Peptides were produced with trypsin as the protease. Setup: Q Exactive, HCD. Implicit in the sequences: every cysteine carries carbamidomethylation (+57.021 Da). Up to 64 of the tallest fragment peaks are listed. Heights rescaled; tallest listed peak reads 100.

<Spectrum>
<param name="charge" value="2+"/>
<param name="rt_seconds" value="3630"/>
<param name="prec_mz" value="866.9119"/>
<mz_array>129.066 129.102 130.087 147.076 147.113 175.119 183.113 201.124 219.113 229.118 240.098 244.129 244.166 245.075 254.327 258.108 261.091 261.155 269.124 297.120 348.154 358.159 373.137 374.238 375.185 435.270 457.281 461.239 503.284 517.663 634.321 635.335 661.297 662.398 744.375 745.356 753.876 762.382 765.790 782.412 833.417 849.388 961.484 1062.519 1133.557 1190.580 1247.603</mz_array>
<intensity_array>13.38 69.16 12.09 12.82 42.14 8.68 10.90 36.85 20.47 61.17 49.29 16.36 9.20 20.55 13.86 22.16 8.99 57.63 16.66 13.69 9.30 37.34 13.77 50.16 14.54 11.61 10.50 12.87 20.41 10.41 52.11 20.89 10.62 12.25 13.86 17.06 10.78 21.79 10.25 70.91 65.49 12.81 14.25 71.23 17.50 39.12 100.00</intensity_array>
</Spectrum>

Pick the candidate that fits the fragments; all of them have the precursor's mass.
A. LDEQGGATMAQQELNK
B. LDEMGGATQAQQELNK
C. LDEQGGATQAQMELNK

Answer: C
Count the b and y ions that match: 11 for A, 6 for B and 14 for C.

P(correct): 0.99
Assigned peaks: 147.113 y1, 261.155 y2, 374.238 y3, 503.284 y4, 634.321 y5, 762.382 y6, 833.417 y7, 961.484 y8, 1062.519 y9, 1133.557 y10, 1190.580 y11, 1247.603 y12, 229.118 b2, 358.159 b3, 129.102 y1-H2O, 130.087 y1-NH3, 244.129 y2-NH3, 744.375 y6-H2O, 745.356 y6-NH3, 201.124 a2, 129.066 int(GA), 240.098 int(EQ-H2O), 245.075 int(DE), 258.108 int(EQ), 261.091 int(ME), 373.137 int(DEQ)